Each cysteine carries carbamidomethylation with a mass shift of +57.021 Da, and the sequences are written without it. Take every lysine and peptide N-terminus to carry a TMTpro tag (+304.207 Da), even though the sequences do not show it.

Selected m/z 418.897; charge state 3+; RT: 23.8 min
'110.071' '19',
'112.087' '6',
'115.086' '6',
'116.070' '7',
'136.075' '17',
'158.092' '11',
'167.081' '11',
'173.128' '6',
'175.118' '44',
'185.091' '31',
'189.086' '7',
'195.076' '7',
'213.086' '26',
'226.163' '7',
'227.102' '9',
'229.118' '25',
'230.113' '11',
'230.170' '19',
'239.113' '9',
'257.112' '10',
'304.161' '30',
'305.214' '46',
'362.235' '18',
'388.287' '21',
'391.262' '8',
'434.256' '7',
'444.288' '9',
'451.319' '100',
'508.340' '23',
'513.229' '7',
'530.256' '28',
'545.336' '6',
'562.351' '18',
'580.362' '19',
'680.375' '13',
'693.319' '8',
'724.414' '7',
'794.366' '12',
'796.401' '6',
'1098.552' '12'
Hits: {"RTYPEER": 0.99}
Mods: only the fixed ones | Formula: C48[13C]7H88N14[15N]2O17 | Backbone bonds with an ion: 5 of 6 | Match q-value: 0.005 | Measured neutral mass: 1253.669 Da | Residues the ladder does not order: P4-E5
Interpreted peaks: y1 (175.118); y2 (304.161); y4 (530.256); y5 (693.319); y6 (794.366); y1-NH3 (158.092); y4-NH3 (513.229); b2-NH3 (545.336); imm R-NH3 (112.087); imm Y (136.075); intact tag (305.214)

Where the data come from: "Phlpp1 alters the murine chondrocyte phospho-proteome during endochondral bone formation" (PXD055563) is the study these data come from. Species sampled: Mus musculus. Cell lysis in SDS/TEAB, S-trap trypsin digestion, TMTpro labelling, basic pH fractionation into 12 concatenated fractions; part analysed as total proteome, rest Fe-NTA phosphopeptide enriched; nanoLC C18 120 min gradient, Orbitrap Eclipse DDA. Recorded for this sample: material: chondrocytes; extract: total protein (unenriched); fraction: 03. Cleaved with trypsin.